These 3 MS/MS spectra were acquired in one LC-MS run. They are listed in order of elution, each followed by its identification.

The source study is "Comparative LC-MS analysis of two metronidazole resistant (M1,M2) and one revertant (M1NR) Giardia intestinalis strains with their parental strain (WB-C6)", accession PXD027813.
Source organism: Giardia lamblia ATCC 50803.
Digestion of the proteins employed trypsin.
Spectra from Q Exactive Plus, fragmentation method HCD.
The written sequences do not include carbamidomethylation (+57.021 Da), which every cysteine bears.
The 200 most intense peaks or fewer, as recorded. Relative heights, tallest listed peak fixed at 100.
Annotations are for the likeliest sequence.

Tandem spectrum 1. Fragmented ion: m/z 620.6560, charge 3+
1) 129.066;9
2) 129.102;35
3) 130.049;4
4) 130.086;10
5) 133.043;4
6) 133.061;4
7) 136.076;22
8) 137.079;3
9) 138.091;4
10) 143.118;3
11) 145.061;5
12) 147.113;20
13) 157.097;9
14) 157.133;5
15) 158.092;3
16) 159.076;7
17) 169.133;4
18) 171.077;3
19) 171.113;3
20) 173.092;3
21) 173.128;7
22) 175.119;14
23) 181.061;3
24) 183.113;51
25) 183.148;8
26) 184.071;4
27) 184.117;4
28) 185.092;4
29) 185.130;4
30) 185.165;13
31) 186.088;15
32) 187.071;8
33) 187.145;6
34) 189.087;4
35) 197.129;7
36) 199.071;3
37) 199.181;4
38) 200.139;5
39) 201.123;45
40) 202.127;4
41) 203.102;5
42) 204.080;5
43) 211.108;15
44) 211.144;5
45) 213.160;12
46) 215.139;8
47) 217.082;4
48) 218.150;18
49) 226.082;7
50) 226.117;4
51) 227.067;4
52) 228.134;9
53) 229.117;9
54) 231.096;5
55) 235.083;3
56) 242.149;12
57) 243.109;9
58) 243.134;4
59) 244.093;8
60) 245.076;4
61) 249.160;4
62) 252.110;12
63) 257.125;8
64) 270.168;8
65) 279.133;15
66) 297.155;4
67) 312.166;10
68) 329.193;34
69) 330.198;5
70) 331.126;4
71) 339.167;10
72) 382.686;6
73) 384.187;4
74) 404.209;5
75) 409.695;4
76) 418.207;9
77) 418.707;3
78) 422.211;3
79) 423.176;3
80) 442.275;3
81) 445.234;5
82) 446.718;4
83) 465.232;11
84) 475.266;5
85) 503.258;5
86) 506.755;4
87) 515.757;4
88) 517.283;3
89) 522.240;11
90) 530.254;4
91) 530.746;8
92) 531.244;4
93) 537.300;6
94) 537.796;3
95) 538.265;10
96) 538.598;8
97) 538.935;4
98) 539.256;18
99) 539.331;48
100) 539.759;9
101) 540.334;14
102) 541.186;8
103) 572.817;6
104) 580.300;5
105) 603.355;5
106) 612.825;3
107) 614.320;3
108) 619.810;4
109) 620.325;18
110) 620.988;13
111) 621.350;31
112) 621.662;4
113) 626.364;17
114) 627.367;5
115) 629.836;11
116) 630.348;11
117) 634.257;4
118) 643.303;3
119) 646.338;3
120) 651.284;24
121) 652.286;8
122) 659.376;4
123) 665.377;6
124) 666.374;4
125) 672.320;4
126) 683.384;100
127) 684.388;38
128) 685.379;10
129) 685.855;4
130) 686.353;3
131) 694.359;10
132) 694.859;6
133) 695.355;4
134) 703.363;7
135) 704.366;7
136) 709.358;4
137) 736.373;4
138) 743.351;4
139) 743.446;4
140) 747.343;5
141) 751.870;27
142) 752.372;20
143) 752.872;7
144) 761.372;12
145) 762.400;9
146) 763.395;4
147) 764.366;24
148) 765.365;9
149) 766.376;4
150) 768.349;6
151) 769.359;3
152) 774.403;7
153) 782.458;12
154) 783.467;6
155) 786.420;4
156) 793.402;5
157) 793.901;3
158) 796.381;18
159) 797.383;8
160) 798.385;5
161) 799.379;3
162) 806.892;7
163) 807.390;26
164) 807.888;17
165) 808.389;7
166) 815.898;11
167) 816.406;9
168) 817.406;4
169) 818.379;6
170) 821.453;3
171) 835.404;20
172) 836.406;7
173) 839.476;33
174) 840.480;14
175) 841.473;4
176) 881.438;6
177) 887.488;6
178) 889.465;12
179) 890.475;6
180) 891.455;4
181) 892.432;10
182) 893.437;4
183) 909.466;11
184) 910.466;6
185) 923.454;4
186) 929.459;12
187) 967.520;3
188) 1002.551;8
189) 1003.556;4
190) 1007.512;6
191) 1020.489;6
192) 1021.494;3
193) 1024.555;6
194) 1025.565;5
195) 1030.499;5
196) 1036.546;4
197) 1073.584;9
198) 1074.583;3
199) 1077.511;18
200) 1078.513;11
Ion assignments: 158.09 (y1-NH3); 175.12 (y1); 235.08 (b2-NH3); 242.15 (int(LAG)); 243.11 (int(GQG)); 252.11 (b2); 257.13 (int(AGQ)); 270.17 (y5^2); 312.17 (y3-NH3); 329.19 (y3); 330.20 (y3+i); 382.69 (b7^2); 409.70 (b8-NH3^2); 418.21 (b8^2); 418.71 (b8^2+i); 423.18 (b4); 442.28 (y4); 446.72 (b9^2); 475.27 (y10-H2O^2); 522.24 (b5); 530.25 (b11-H2O^2); 530.75 (b11-NH3^2); 531.24 (b11-NH3^2+i); 539.26 (b11^2); 539.33 (y5); 539.76 (b11^2+i); 540.33 (y5+i); 614.32 (precursor-H2O^3); 620.33 (precursor^3); 626.36 (y6); 627.37 (y6+i); 634.26 (b6-NH3); 651.28 (b6); 652.29 (b6+i); 665.38 (y7-H2O); 683.38 (y7); 684.39 (y7+i); 736.37 (a7); 747.34 (b7-NH3); 764.37 (b7); 765.37 (b7+i); 782.46 (y8); 783.47 (y8+i); 818.38 (b8-NH3); 821.45 (y9-H2O); 835.40 (b8); 836.41 (b8+i); 839.48 (y9); 840.48 (y9+i); 892.43 (b9); 893.44 (b9+i); 967.52 (y10); 1020.49 (b10); 1021.49 (b10+i); 1024.56 (y11); 1025.57 (y11+i); 1077.51 (b11); 1078.51 (b11+i)
Assignment: NHNGVELAGQGVGSPLPGR isolated at M+1 - 0.99
Chemical formula: C78H127N27O26
Matched intensity: 39%
Order not fixed by the main ion series: N1-H2, N3-G4, P17-G18

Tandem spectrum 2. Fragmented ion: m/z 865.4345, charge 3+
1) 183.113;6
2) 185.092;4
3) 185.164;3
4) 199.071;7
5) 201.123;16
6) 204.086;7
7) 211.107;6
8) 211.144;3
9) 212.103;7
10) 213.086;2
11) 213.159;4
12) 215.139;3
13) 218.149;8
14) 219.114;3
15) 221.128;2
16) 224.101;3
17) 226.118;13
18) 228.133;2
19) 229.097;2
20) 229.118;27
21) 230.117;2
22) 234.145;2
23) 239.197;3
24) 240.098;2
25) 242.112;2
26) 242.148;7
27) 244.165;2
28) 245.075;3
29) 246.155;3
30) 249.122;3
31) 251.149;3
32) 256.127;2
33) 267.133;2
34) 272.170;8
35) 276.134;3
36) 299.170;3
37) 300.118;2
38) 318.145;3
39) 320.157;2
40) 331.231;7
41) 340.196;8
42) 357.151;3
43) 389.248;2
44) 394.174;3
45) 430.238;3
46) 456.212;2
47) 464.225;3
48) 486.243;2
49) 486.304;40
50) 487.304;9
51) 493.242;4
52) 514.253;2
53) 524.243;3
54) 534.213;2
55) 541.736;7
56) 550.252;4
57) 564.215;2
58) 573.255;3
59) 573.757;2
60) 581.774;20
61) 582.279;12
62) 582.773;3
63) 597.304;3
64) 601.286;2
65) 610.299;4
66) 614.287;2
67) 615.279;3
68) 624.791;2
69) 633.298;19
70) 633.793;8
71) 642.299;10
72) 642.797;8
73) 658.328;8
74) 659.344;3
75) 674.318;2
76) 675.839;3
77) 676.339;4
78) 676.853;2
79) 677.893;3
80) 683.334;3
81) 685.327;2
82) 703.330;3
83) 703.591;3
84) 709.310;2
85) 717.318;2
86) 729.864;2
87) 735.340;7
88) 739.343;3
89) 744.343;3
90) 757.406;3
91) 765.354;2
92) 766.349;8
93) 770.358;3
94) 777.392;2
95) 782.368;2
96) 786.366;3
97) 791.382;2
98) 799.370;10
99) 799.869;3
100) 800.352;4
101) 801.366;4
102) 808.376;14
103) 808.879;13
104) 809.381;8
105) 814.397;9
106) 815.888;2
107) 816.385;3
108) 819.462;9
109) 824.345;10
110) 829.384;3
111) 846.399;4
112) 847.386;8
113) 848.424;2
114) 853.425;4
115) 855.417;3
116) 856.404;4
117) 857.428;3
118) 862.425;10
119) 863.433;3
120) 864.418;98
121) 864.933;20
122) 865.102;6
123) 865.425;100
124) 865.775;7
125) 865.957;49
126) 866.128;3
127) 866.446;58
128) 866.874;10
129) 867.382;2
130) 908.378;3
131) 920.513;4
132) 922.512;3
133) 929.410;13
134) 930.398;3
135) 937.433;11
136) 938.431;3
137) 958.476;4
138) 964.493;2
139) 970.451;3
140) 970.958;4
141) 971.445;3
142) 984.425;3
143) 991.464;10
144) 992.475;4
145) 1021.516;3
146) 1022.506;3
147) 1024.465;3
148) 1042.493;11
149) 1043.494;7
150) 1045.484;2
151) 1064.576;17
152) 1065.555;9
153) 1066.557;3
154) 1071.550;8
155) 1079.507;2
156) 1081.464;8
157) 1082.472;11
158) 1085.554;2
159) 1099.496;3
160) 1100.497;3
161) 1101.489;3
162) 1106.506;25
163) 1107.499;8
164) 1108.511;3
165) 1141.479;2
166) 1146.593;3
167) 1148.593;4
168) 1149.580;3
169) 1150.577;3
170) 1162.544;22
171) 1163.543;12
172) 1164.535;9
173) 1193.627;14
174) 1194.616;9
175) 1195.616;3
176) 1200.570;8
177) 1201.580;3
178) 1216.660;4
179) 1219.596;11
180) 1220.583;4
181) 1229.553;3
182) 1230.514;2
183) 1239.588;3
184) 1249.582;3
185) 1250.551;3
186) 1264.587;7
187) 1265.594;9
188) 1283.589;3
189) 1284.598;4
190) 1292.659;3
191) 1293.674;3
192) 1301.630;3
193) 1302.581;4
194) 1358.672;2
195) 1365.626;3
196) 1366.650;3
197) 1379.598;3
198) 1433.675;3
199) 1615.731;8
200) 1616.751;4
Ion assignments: 228.13 (int(LGG)); 242.15 (b3); 299.17 (b4); 340.20 (int(PNK)); 389.25 (y3); 456.21 (b9-H2O^2); 486.30 (y4); 487.30 (y4+i); 550.25 (b11^2); 597.30 (y11^2); 633.30 (b7-H2O); 642.30 (b13-H2O^2); 642.80 (b13-H2O^2+i); 765.35 (b15^2); 766.35 (b8); 819.46 (y7); 865.10 (precursor^3); 920.51 (y8); 929.41 (b9); 1024.47 (b10-H2O); 1042.49 (b10); 1043.49 (b10+i); 1045.48 (b21-H2O^2); 1064.58 (y10); 1082.47 (b11-NH3); 1099.50 (b11); 1100.50 (b11+i); 1193.63 (y11); 1200.57 (b12); 1201.58 (b12+i); 1283.59 (b13-H2O); 1284.60 (b13-NH3); 1292.66 (y12); 1293.67 (y12+i); 1301.63 (b13)
Assignment: ALGGHTNDYLGTTVEGSTGYIPNKK isolated at M+1 - 0.99
Chemical formula: C113H177N31O39
Matched intensity: 19%
Order not fixed by the main ion series: A1-G3, H5-D8, G16-S17, G19-I21, N23-K25

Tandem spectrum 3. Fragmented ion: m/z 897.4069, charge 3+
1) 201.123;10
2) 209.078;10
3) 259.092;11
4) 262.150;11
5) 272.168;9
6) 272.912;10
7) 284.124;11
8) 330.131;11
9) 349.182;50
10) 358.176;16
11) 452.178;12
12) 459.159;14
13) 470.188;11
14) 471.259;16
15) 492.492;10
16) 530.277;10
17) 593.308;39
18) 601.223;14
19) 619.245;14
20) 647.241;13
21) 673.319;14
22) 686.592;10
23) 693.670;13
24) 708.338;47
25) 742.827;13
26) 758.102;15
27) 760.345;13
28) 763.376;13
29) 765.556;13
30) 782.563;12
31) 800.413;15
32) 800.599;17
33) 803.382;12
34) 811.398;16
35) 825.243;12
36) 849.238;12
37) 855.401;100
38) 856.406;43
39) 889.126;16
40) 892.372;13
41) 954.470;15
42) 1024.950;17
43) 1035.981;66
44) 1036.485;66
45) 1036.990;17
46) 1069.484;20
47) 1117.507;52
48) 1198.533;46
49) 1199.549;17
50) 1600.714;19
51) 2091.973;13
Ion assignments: 201.12 (int(IS)); 259.09 (b2); 262.15 (y2); 330.13 (b3); 349.18 (y3); 358.18 (int(PPY)); 470.19 (b5-H2O); 471.26 (int(PPYI)); 593.31 (y5); 601.22 (b6-H2O); 619.25 (b6); 673.32 (int(PPYISD)); 708.34 (y6); 855.40 (y7); 856.41 (y7+i); 954.47 (y8); 1035.98 (y18^2); 1036.49 (y18^2+i); 1036.99 (y18^2+2i); 1069.48 (y9); 1198.53 (y10); 1600.71 (y14)
Assignment: EEAASMPPYISDSIEDVFDMLSSR isolated at M+1 - 0.99
Chemical formula: C115H177N27O43S2
Matched intensity: 62%
Order not fixed by the main ion series: A4-M6, P7-I10, S11-I14, M20-L21, S23-R24